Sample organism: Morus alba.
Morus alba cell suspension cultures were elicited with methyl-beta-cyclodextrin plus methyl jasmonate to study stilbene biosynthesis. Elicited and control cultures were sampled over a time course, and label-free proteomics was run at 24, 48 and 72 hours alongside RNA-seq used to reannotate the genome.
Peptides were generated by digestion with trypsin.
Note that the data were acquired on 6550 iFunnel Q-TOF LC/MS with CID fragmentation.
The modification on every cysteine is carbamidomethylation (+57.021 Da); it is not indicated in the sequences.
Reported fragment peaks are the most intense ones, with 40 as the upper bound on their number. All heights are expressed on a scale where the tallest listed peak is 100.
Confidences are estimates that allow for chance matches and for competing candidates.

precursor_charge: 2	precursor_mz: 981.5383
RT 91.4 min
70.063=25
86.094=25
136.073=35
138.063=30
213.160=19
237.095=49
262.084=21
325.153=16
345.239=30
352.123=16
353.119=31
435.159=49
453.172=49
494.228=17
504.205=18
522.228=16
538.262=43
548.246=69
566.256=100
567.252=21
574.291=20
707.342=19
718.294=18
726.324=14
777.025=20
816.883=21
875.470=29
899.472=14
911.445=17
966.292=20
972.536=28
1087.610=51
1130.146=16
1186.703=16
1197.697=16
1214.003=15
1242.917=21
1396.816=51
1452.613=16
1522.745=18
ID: (+27.99)-HADTLPIVPGFDVAGVVVK
Probability: 40%
Precursor neutral mass: 1961.062 Da
Fragment ions:
70.063,P immonium
86.094,L/I immonium
213.160,int IV
237.095,b2
352.123,b3
435.159,b4-18
453.172,b4
538.262,a5
548.246,b5-18
566.256,b5
875.470,b8
899.472,b18-18^2+
972.536,p-18^2+
1087.610,y11
1396.816,y14